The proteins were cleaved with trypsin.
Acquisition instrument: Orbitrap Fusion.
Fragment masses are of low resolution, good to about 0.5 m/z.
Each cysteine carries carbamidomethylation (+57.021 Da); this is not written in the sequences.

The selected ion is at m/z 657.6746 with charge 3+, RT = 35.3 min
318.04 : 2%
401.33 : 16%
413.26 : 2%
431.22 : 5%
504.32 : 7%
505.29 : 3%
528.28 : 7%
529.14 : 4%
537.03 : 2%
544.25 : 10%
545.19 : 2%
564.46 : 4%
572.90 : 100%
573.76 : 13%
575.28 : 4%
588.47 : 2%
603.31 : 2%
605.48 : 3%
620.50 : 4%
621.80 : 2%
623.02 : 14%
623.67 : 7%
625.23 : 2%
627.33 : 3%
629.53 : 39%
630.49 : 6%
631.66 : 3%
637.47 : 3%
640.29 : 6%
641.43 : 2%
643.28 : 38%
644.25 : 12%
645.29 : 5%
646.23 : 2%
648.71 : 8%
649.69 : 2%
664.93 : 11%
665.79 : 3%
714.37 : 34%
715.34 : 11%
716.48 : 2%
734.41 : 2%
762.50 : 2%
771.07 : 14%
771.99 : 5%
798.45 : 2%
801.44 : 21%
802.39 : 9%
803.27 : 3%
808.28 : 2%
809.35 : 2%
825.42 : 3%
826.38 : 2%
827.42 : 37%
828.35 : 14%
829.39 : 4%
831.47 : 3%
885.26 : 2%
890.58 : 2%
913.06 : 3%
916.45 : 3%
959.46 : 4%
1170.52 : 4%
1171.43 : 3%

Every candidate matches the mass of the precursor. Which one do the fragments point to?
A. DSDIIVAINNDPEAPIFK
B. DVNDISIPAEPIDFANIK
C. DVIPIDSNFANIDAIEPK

Choose A, DSDIIVAINNDPEAPIFK.

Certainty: confident
Identified fragments: b_3 at 318.04 | y_7²⁺ at 401.33 | b_4 at 431.22 | y_4 at 504.32 | y_4 iso1 at 505.29 | b_10²⁺ at 528.28 | b_5 at 544.25 | b_5 iso1 at 545.19 | y_10²⁺ at 572.90 | y_5 at 575.28 | y_11²⁺ at 629.53 | b_6 at 643.28 | b_6 iso1 at 644.25 | y_12²⁺ at 664.93 | b_7 or y_13²⁺ at 714.37 | y_14²⁺ at 771.07 | y_7 at 801.44 | y_7 iso1 at 802.39 | b_8-H2O at 809.35 | b_8 or y_15²⁺ at 827.42 | b_17²⁺ at 913.06 | y_8 at 916.45 | b_11 at 1170.52 | b_11 iso1 at 1171.43